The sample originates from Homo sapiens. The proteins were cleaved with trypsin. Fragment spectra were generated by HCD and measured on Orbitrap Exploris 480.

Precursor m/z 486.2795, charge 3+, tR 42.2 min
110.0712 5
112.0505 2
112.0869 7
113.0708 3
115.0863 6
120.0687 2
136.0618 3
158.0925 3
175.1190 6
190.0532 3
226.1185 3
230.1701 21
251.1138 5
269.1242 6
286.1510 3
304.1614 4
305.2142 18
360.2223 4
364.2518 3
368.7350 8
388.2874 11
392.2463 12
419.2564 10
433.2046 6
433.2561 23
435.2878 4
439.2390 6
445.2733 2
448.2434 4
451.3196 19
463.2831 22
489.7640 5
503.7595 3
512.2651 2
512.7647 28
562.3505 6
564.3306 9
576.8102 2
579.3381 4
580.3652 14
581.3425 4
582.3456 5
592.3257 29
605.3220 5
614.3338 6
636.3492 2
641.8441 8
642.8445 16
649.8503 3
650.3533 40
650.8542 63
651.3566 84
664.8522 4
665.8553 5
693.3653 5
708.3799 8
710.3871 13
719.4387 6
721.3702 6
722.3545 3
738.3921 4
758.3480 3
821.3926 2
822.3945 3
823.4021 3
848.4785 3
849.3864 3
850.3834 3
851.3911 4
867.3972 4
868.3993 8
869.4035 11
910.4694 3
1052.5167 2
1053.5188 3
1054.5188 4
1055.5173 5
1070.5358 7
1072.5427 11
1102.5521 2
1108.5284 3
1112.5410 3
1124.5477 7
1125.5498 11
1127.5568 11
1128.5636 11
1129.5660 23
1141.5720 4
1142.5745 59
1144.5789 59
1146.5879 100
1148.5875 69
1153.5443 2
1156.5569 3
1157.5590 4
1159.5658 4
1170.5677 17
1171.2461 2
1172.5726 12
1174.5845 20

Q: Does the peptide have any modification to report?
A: The answer is yes: a TMTpro tag on the N-terminus and a TMTpro tag on K7.

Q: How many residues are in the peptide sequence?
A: Length: 7 residues.

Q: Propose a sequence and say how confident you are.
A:
1) [+304.2071]-SAEEREK[+304.2071]	0.99

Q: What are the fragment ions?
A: {"immonium R-NH3": 112.09, "tag ion": 305.21, "y(3)-NH3++": 360.22, "a(1)": 364.25, "y(3)++": 368.74, "b(1)": 392.25, "y(4)++": 433.26, "a(2)": 435.29, "b(5)++": 439.24, "b(2)-H2O": 445.27, "y(1)": 451.32, "b(2)": 463.28, "b(6)++": 503.76, "y(2)-H2O": 562.35, "a(3)": 564.33, "y(2)": 580.37, "b(3)": 592.33, "y(3)-NH3": 719.44, "b(4)": 721.37, "y(4)-NH3": 848.48}

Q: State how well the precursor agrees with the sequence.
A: Using the theoretical m/z of 486.2799, one obtains an error of -0.8 ppm.

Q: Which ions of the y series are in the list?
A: y1, y2, y3 and y4.